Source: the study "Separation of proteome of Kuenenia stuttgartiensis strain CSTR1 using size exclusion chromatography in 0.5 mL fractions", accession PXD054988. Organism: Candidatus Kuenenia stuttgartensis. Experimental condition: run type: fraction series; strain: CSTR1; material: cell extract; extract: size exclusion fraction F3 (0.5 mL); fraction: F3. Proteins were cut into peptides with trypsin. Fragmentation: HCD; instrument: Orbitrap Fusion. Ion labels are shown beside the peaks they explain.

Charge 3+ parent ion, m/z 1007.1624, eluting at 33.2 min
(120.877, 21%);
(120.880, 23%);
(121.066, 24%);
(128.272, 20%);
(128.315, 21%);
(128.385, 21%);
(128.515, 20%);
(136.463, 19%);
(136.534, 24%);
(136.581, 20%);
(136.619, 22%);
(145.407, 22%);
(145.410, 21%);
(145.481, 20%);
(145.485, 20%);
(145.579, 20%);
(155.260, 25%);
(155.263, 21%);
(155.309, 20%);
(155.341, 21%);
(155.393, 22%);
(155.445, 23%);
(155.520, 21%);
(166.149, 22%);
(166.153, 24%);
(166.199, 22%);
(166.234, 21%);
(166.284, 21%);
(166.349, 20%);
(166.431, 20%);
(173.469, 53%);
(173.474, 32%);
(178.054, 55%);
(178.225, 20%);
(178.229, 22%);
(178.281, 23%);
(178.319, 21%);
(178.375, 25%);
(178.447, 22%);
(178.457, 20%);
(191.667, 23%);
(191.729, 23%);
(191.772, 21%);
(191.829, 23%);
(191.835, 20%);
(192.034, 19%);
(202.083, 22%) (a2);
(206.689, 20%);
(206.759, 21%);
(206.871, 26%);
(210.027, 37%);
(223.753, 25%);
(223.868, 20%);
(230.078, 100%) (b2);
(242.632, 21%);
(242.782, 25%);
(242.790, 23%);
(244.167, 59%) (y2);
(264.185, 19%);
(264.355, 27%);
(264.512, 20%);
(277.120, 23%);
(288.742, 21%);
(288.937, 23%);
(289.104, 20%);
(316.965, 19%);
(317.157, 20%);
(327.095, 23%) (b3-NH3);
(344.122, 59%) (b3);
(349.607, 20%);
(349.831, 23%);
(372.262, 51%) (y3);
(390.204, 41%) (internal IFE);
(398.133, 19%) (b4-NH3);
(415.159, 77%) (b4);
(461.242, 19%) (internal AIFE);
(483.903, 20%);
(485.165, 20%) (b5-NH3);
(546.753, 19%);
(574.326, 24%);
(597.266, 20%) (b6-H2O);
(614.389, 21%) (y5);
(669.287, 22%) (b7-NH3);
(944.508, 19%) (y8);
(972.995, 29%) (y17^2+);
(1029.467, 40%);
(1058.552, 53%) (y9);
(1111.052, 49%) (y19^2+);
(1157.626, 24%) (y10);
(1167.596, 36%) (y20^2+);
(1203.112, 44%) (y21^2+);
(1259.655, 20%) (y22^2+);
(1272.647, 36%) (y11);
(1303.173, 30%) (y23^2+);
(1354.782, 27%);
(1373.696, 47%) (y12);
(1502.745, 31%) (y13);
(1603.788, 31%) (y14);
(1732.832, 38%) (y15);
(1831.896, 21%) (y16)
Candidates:
1. NDNASLAIFELVETETDVNNSEEIKPK	99%
Chemical formula: C129H207N33O50; Cleavages seen: 20 of 26; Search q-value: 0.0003; From protein: 50S ribosomal protein L17 (rplQ, Q1Q167); Protein positions: 156-182; Taxon: Kuenenia stuttgartiensis; Specificity: one end was not made by the enzyme